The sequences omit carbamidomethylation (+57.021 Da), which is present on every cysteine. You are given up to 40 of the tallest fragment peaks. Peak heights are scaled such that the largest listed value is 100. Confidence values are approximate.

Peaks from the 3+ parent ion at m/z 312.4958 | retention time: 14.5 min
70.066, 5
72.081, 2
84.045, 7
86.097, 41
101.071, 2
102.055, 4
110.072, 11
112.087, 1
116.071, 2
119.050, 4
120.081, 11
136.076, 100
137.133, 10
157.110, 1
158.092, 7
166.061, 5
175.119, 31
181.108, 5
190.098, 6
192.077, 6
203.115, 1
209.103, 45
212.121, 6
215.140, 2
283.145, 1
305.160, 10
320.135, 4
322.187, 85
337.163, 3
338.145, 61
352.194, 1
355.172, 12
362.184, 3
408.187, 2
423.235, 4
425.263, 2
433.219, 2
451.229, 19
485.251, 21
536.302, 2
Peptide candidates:
1) AHEIYFR	99%
PTMs: none
Bond coverage: 5 of 6
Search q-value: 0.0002
Taxon: Sordaria macrospora
Precursor neutral mass: 934.466 Da
Order not fixed by the main ion series: A1-H2
Fragment assignments:
ion	m/z
y1+ +R	175.119
y2+ +F	322.187
y3+ +Y	485.251
b2+ +AH	209.103
b3+ +E	338.145
b4+ +I	451.229
y1-H2O+	157.110
y1-NH3+	158.092
y2-NH3+	305.160
b3-H2O+	320.135
b4-H2O+	433.219
a2+	181.108
a4+	423.235
imm. E-H2O	84.045
imm. L/I	86.097
imm. E	102.055
imm. H	110.072
imm. R-NH3	112.087
imm. F	120.081
imm. Y	136.076

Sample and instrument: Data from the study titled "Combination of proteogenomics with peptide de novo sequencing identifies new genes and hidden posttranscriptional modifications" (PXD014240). The sample comes from Sordaria macrospora. Experimental condition: strain: R19027 (wild type); genotype: wild type; genome: PRJNA391581; material: mycelium; time: 7 days; medium: BMM liquid medium; method: trypsin digestion, pH 8. Protease used: trypsin.